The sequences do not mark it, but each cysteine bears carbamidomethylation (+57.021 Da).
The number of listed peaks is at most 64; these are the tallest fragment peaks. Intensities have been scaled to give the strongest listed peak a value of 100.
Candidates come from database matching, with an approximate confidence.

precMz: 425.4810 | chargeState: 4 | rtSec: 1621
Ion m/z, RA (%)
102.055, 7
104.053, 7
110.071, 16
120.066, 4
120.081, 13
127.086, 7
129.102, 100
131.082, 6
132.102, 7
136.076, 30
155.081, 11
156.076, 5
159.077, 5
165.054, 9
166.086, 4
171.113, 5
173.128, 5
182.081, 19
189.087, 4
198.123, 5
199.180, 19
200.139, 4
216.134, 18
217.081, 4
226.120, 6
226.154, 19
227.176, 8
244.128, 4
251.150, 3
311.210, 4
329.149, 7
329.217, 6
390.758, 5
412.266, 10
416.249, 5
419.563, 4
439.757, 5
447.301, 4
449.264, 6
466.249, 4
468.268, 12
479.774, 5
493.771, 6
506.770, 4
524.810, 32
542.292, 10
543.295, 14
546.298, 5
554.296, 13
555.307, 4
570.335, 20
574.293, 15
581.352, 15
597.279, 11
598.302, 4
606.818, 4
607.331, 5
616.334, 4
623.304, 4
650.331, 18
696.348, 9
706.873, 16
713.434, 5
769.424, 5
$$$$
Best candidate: ASKISEADKSKPKFY
Assignment confidence: 0.99
Mods: none; Elemental formula: C77H123N19O24; Calculated monoisotopic mass: 1697.8988 Da; Precursor error: -2.3 ppm; Explained intensity: 31%; Peptide ends: one end was not made by the enzyme
Fragment assignments: 136.08 Imm-Y, 182.08 y1, 650.33 y11 2+, 706.87 y12 2+, 543.30 y14 3+, 554.30 y4, 120.08 Imm-F, 542.29 y9 2+, 102.06 Imm-E, 329.15 y2, 329.22 int(SKI), 449.26 y7 2+, 131.08 a2, 769.42 y6, 416.25 int(SKIS), 159.08 b2, 616.33 b6, 311.21 int(SKI-H2O), 606.82 y10 2+, 506.77 y8 2+, 598.30 y10-NH3 2+

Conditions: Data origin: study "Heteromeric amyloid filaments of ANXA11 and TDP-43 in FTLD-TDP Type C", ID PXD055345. The analysed material came from Homo sapiens. Sample conditions: material: prefrontal cortex, sarkosyl-insoluble filament extract; clinical group: FTLD-TDP type C; extract: sarkosyl-insoluble, chymotrypsin digest; fraction: 3. Peptides were generated by digestion with chymotrypsin. These are HCD spectra acquired on Q Exactive Plus.